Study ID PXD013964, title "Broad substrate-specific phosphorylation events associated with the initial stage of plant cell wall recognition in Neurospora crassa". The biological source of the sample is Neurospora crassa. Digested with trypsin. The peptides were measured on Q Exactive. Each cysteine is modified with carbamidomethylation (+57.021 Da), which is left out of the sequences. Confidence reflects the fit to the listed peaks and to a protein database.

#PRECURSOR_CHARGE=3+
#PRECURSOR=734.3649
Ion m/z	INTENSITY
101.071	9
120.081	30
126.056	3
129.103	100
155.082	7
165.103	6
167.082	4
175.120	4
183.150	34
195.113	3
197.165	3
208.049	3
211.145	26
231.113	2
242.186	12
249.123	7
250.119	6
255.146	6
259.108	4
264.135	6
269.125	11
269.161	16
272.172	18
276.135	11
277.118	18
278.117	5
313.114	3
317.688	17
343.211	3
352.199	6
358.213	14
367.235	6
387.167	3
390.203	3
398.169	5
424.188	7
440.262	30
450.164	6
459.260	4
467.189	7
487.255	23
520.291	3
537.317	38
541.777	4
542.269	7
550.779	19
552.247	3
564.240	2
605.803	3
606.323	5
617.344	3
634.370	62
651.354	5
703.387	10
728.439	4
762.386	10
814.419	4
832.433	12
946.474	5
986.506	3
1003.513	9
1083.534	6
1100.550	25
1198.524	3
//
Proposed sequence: LKPIFEFQPGNES[+79.9663]PPPAPR
Chance of being right: 99%
Could also be: none
PTMs: phosphorylation on S13; Elemental formula: C99H150N25O30P; Precursor mass error: +0.5 ppm; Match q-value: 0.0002; Species: Neurospora crassa; Neutral mass: 2200.073 Da
Fragment matches: y6+ at 634.370 | y5+ at 537.317 | internal PI-CO at 183.150 | y4+ at 440.262 | immonium F at 120.081 | internal PI at 211.145 | y11-H3PO4+ at 1100.550 | internal PIFE at 487.255 | y11-H3PO4++ at 550.779 | internal FE at 277.118 | y2+ at 272.172 | y6++ at 317.688 | y5++ at 269.161 | internal PIF at 358.213 | b2+ at 242.186 | y8-H3PO4+ at 832.433 | internal PGN at 269.125 | internal FQ at 276.135 | internal PIFEFQ at 762.386 | y7-H3PO4+ at 703.387 | immonium Q at 101.071 | y10-H3PO4+ at 1003.513 | internal FEF at 424.188 | internal PG at 155.082 | internal FE-CO at 249.123 | y2-NH3+ at 255.146 | y7-H3PO4++ at 352.199 | internal PGNE at 398.169 | y9-H3PO4+ at 946.474 | y1+ at 175.120 | internal FE-H2O at 259.108 | b6+ at 728.439 | y3+ at 343.211 | internal FEFQ at 552.247 | y6-NH3+ at 617.344 | internal PP at 195.113 | y5-NH3+ at 520.291 | y11+ at 1198.524 | internal IFE at 390.203